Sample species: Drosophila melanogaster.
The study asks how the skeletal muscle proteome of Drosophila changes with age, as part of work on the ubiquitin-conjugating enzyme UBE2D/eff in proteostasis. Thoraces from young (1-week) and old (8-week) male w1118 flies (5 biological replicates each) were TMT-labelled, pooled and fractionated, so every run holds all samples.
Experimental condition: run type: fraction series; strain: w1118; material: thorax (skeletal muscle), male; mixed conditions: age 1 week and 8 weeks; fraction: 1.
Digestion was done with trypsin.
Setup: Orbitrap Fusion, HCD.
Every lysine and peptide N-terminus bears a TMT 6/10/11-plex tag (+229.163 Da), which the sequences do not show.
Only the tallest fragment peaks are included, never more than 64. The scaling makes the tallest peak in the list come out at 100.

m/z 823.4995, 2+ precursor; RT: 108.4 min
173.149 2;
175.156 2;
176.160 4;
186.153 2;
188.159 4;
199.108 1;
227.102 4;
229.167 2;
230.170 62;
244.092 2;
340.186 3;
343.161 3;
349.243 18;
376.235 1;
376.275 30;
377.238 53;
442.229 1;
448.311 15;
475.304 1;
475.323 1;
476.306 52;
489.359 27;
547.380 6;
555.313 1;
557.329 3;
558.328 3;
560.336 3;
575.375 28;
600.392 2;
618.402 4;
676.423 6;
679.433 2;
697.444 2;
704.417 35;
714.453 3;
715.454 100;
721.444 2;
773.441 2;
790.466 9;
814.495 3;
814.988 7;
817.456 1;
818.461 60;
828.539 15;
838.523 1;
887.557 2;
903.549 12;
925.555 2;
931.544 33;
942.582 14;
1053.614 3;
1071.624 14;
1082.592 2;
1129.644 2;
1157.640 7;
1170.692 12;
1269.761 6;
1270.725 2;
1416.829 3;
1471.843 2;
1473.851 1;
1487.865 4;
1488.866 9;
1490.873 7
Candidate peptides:
1. FVVENLPELK (0.99)
Modified residues: only the fixed ones | Chemical formula: C72[13C]8H130N14[15N]2O20 | Precursor error: -0.7 ppm | Backbone bonds with an ion: 9 of 9 | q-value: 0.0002 | Observed mass: 1644.984 Da | Residues the ladder does not order: none
Fragment annotation: 376.275 [y1]; 489.359 [y2]; 618.402 [y3]; 715.454 [y4]; 828.539 [y5]; 942.582 [y6]; 1071.624 [y7]; 1170.692 [y8]; 1269.761 [y9]; 377.238 [b1]; 476.306 [b2]; 575.375 [b3]; 704.417 [b4]; 818.461 [b5]; 931.544 [b6]; 1157.640 [b8]; 1270.725 [b9]; 600.392 [y3-H2O]; 697.444 [y4-H2O]; 925.555 [y6-NH3]; 1053.614 [y7-H2O]; 349.243 [a1]; 448.311 [a2]; 547.380 [a3]; 676.423 [a4]; 790.466 [a5]; 903.549 [a6]; 1129.644 [a8]; 814.495 [precursor-H2O(2+)]; 814.988 [precursor-NH3(2+)]; 199.108 [internal PE-CO]; 227.102 [internal PE]; 244.092 [internal EN]; 340.186 [internal LPE]; 343.161 [internal VEN]; 442.229 [internal VVEN]; 230.170 [whole tag]